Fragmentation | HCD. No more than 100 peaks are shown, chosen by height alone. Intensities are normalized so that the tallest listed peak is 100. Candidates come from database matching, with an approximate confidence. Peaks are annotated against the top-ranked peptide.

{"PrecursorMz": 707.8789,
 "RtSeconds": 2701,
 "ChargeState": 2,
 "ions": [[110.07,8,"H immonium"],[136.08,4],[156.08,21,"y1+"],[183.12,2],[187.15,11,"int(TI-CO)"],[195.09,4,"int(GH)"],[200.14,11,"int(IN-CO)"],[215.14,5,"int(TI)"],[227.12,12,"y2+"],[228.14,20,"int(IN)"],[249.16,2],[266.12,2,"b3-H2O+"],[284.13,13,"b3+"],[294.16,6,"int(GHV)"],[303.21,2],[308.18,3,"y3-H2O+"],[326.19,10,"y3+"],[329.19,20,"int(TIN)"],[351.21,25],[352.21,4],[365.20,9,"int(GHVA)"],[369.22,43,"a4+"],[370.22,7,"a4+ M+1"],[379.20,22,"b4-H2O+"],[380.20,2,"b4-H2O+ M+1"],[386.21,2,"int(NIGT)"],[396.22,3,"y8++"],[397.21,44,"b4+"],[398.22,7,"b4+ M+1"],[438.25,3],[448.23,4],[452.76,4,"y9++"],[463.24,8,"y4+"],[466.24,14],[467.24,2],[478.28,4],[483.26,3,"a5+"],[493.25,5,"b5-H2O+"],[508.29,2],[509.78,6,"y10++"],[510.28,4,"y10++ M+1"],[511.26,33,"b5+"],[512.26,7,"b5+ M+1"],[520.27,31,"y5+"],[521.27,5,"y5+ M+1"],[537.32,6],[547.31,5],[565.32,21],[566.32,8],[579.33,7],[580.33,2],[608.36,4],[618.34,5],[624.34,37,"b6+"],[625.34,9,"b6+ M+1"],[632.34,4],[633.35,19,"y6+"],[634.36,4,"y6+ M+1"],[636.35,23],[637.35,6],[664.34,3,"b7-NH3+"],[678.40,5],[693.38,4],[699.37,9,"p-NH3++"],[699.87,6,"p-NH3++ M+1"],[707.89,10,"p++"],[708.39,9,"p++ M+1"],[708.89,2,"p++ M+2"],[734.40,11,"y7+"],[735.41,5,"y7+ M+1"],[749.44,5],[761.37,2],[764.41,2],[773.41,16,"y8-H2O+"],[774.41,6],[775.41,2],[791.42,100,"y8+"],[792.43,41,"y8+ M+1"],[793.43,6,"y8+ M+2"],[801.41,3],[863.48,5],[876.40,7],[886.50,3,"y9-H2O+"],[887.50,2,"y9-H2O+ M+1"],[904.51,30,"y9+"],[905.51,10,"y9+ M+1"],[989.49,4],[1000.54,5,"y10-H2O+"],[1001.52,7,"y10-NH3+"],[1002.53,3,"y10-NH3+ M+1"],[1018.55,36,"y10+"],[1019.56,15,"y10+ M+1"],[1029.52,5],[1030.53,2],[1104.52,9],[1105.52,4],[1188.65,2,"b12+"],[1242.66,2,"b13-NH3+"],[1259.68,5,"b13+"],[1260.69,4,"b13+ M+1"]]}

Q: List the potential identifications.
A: (-17.03)-QATINIGTIGHVAH
P(correct): 99%
Alternatives: none in contention

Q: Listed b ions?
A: b3, b4, b5, b6, b12 and b13.

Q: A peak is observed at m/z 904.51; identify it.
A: For m/z 904.51, the assignment is y9+: the last 9 residues (IGTIGHVAH), charge 1+.

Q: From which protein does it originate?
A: Eukaryotic translation initiation factor 2 subunit 3B (EIF2S3B, Q2VIR3), residues 39 to 52 (shared; other genes: 1).